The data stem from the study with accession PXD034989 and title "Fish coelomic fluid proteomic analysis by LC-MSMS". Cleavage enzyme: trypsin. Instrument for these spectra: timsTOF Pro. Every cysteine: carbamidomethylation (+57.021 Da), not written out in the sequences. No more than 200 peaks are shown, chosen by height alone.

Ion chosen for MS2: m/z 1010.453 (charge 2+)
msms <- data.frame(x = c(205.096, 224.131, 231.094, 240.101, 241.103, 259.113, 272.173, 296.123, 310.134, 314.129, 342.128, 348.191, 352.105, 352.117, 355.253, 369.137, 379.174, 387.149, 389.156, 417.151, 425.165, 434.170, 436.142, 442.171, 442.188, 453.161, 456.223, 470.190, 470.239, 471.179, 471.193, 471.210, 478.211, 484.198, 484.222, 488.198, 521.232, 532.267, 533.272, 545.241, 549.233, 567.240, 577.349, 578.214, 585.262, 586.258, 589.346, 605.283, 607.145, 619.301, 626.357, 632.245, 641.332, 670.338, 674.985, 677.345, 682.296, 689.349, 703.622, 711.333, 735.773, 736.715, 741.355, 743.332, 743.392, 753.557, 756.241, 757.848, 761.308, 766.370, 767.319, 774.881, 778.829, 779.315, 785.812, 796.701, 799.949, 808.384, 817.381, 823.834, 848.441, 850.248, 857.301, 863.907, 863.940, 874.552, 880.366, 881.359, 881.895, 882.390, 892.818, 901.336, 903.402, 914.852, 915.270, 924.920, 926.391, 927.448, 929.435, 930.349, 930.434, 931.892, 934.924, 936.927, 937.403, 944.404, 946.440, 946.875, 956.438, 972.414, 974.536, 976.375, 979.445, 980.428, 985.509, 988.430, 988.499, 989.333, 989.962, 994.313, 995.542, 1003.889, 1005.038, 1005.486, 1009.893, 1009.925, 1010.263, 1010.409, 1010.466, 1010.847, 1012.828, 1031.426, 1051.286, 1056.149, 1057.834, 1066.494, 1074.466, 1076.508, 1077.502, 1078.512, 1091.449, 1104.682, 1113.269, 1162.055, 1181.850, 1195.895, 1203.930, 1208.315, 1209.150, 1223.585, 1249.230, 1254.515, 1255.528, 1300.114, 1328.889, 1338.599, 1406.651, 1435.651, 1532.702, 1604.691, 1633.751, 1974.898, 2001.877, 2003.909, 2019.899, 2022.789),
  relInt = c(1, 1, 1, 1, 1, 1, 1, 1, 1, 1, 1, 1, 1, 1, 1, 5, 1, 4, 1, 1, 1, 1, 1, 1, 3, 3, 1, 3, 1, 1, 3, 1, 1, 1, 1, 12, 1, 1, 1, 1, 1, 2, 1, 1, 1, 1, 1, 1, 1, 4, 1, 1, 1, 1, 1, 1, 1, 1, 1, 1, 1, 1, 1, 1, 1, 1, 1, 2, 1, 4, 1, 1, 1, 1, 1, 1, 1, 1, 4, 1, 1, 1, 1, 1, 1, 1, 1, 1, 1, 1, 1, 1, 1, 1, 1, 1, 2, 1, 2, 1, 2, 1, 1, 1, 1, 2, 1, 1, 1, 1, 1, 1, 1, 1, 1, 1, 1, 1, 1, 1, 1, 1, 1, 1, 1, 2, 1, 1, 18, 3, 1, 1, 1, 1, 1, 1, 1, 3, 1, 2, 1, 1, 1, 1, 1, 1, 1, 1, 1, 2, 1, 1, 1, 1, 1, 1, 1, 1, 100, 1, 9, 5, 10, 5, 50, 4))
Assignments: 532.267 [y4], 619.301 [y5 +S], 766.370 [y6 +F], 929.435 [y7 +Y], 1076.508 [y8 +F], 1223.585 [y9 +F], 1338.599 [y10 +D], 1435.651 [y11 +P], 1532.702 [y12 +P], 1633.751 [y13 +T], 817.381 [y13(2+)], 881.895 [y14(2+) +E], 387.149 [b3 +EQE], 488.198 [b4 +T], 682.296 [b6 +PP], 944.404 [b8 +DF], 1091.449 [b9 +F], 1254.515 [b10 +Y], 757.848 [y12-H2O(2+)], 808.384 [y13-H2O(2+)], 936.927 [y15-H2O(2+)], 937.403 [y15-NH3(2+)], 240.101 [b2-H2O], 369.137 [b3-H2O], 470.190 [b4-H2O], 471.179 [b4-NH3], 567.240 [b5-H2O], 779.315 [b7-H2O], 926.391 [b8-H2O], 2019.899 [p], 545.241 [int FYFS], 533.272 [y4+i], 882.390 [y14(2+)+i], 930.434 [y7+i], 1077.502 [y8+i], 1078.512 [y8+2i], 1255.528 [b10+i]
Best match: EQETPPDFFYFSDLER
Probability correct: 0.99
Alternative assignments: n/a
Formula: C93H126N20O31
Monoisotopic mass: 2018.8898 Da
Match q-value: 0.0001